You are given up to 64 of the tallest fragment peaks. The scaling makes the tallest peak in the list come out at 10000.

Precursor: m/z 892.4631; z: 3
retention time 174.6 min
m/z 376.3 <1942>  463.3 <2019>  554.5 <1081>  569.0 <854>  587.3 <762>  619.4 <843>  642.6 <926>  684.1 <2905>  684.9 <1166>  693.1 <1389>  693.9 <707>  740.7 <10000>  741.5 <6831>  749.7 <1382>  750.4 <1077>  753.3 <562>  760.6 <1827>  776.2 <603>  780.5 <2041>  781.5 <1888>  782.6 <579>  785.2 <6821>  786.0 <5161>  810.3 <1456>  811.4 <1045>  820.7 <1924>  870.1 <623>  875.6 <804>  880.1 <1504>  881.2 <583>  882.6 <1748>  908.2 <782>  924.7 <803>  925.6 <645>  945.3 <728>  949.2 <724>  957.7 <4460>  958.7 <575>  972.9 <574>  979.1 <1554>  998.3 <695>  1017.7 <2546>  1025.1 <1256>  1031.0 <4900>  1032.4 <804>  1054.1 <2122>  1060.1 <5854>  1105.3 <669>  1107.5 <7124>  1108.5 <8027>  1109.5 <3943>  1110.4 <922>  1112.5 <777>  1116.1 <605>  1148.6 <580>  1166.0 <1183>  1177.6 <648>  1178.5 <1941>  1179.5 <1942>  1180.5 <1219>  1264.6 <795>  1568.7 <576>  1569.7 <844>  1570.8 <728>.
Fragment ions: 753.3 (y6), 810.3 (y7 +G), 1107.5 (y10 +PSL), 554.5 (y10(2+)), 1178.5 (y11 +A), 998.3 (y19(2+)), 780.5 (b5), 569.0 (b9(2+)), 642.6 (b10(2+) +F), 693.1 (b11(2+) +T), 749.7 (b12(2+) +L), 1568.7 (b13 +A), 785.2 (b13(2+)), 684.1 (b11-18(2+)), 740.7 (b12-18(2+)), 924.7 (b16-18(2+))
Best candidate: (tmt)-APPWVPAMGFTLAPSLGC(cam)FVGS(fo)R, probability 0.30; alternatively another sequence or form, probability 0.70
Measured neutral mass: 2674.367 Da

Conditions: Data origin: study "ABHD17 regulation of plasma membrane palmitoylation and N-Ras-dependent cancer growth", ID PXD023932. The biological material was derived from Homo sapiens. Sample conditions: strain: OCI-AML3; material: cells. Protease for the digest: trypsin. Peptide fragmentation: CID. Low-resolution MS/MS; allow 0.5 m/z on fragment masses.